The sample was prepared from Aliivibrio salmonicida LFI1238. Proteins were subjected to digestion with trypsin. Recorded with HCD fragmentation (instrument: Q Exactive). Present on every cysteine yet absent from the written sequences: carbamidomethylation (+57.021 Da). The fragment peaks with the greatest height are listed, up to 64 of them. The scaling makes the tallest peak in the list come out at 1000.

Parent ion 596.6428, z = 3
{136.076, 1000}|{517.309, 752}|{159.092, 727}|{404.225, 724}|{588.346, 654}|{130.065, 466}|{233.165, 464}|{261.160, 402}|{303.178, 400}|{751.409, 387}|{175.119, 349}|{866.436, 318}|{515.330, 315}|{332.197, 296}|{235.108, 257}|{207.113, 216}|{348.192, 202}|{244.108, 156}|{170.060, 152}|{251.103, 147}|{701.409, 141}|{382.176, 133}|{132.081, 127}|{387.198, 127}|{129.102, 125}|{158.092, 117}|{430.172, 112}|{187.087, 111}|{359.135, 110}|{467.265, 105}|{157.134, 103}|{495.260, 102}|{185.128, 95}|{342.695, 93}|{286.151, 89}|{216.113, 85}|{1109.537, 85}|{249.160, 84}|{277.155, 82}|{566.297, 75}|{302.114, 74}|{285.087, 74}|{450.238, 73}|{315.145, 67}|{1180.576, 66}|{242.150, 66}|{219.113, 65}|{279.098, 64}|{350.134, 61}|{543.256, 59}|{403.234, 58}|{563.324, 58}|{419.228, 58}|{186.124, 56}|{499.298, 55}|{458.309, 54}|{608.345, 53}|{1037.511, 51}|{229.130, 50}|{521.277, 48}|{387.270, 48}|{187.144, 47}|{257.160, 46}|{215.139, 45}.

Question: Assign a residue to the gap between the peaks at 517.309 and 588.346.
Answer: The distance between the peaks is 71.037, which fits the residue mass of alanine (A), 71.037.

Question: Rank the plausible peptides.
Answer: {"LFAYLAGWDYALTGAR": 0.99}

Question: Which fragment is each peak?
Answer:
  136.076 immonium Y
  517.309 y5
  159.092 immonium W
  404.225 y4
  588.346 y6
  233.165 a2
  261.160 b2
  303.178 y3
  751.409 y7
  175.119 y1
  866.436 y8
  332.197 b3
  235.108 int(AY)
  207.113 int(AY-CO)
  348.192 int(AYL)
  244.108 int(GW)
  251.103 int(DY-CO)
  382.176 int(FAY)
  387.198 y4-NH3
  158.092 y1-NH3
  430.172 int(AGWD)
  359.135 int(GWD)
  467.265 a4
  157.134 int(LA-CO)
  495.260 b4
  185.128 int(LA)
  286.151 y3-NH3
  216.113 int(GW-CO)
  1109.537 y10
  249.160 int(YL-CO)
  277.155 int(YL)
  302.114 int(WD)
  315.145 int(AGW)
  1180.576 y11
  242.150 int(LAG)
  219.113 int(FA)
  279.098 int(DY)
  350.134 int(DYA)
  419.228 int(AYLA)
  499.298 y5-H2O
  608.345 b5
  1037.511 b9
  229.130 y2-NH3
  187.144 int(LT-CO)
  215.139 int(LT)

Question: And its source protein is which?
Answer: Glycerol uptake facilitator protein (glpF, B6ER08), residues 214 to 229.

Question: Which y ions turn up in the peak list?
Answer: y1, y3, y4, y5, y6, y7, y8, y10 and y11.